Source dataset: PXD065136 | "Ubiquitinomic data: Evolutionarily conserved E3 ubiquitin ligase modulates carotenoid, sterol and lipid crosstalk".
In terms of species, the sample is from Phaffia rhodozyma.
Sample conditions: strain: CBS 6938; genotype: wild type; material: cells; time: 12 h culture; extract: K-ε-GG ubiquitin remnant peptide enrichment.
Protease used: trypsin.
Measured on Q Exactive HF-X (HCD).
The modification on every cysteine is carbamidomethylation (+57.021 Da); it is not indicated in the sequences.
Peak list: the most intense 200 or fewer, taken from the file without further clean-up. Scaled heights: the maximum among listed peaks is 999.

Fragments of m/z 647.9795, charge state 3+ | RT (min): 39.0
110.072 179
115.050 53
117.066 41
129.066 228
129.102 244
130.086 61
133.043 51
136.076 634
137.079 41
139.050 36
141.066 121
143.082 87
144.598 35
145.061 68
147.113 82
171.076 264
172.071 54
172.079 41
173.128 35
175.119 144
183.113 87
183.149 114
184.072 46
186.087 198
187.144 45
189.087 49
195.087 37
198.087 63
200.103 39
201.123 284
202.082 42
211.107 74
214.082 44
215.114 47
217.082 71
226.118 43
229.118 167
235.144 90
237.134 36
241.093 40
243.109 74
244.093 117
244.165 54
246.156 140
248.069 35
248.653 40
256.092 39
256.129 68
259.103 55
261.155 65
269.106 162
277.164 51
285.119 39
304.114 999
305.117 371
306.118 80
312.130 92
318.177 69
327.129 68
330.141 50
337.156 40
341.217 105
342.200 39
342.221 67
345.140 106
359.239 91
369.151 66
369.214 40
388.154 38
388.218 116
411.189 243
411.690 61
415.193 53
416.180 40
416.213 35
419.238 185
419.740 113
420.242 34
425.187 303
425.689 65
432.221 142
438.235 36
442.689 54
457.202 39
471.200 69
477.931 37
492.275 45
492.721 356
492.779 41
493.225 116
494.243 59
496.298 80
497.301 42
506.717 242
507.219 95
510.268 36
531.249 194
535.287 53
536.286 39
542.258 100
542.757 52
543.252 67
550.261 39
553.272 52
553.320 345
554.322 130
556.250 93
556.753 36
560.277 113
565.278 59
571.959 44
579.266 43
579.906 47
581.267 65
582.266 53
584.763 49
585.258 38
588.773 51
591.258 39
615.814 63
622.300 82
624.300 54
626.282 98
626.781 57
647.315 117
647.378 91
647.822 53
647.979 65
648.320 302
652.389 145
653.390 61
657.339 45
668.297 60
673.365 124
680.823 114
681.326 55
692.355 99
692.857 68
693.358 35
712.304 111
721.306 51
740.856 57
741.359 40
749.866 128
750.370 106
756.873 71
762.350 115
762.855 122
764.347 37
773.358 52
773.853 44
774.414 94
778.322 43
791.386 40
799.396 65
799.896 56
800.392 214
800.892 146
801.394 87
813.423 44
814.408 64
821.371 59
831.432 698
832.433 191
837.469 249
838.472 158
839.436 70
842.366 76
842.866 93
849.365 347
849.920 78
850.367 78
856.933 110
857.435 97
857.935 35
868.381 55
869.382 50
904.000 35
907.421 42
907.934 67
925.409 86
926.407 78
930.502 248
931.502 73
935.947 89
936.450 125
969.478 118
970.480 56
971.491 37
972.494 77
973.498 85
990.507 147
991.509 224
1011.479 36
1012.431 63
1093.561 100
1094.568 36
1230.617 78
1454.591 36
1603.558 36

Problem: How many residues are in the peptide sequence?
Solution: 18 amino acid residues.

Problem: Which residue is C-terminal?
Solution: Lysine (K)

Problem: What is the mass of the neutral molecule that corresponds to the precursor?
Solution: 1940.917 Da, i.e. (m/z − 1.00728) × 3.

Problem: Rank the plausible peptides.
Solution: AGDTVHMHYVGTLQNGNK
Posterior probability: 0.99

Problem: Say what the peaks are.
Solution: 147.11 y1, 261.16 y2, 318.18 y3, 432.22 y4, 560.28 y5, 673.37 y6, 774.41 y7, 831.43 y8, 930.50 y9, 1093.56 y10, 1230.62 y11, 615.81 y11²⁺, 749.87 y13²⁺, 799.40 y14²⁺, 849.92 y15²⁺, 935.95 y17²⁺, 624.30 y17³⁺, 129.07 b2, 244.09 b3, 345.14 b4, 581.27 b6, 712.30 b7, 849.37 b8, 425.19 b8²⁺, 1012.43 b9, 506.72 b9²⁺, 556.25 b10²⁺, 584.76 b11²⁺, 129.10 y1-H2O, 130.09 y1-NH3, 415.19 y4-NH3, 543.25 y5-NH3, 813.42 y8-H2O, 814.41 y8-NH3, 740.86 y13-H2O²⁺, 327.13 b4-H2O, 416.18 b8-H2O²⁺, 626.28 b12-H2O²⁺, 553.27 a6, 821.37 a8, 647.98 prec³⁺, 110.07 immonium H, 136.08 immonium Y, 137.08 immonium Y isotope, 425.69 b8²⁺ isotope, 507.22 b9²⁺ isotope, 556.75 b10²⁺ isotope, 626.78 b12-H2O²⁺ isotope, 741.36 y13-H2O²⁺ isotope, 750.37 y13²⁺ isotope, 799.90 y14²⁺ isotope, 832.43 y8 isotope, 850.37 b8 isotope, 931.50 y9 isotope, 936.45 y17²⁺ isotope, 1094.57 y10 isotope